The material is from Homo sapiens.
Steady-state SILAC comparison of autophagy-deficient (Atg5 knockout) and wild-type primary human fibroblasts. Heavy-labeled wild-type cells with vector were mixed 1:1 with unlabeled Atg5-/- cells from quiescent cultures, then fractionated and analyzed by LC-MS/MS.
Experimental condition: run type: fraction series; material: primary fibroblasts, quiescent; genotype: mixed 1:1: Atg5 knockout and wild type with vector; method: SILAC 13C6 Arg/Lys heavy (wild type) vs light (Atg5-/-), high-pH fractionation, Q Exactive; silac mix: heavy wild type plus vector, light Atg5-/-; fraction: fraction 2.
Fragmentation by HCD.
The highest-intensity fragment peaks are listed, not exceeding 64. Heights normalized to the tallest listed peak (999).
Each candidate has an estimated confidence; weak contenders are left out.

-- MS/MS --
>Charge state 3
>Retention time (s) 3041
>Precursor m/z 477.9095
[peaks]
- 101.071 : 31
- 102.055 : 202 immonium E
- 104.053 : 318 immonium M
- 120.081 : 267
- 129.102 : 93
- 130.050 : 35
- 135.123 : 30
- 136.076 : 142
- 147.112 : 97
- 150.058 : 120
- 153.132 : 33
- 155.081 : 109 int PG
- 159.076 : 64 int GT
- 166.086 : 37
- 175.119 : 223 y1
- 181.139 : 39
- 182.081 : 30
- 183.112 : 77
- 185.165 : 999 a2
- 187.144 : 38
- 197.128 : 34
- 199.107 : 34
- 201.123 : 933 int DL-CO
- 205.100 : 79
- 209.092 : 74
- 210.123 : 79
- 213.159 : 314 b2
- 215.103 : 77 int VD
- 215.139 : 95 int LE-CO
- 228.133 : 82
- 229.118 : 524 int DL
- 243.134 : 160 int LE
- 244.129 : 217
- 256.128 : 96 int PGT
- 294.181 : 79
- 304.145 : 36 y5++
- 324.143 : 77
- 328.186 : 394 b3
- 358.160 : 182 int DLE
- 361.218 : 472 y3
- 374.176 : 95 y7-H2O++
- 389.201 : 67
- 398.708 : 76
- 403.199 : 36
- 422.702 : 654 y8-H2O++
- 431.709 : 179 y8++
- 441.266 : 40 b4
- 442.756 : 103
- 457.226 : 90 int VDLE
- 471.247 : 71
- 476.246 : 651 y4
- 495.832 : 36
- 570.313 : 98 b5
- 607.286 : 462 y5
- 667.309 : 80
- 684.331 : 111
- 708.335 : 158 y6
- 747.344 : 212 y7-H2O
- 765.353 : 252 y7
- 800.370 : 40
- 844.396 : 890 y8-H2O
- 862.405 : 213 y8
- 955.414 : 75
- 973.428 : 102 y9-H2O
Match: LVDLEPGTMDSVR, 0.99
Modified residues: none | Formula: C60H102N16O22S | Calculated mass: 1430.7075 Da | Mass error: -0.6 ppm | Matched intensity: 79% | Observed mass: 1430.707 Da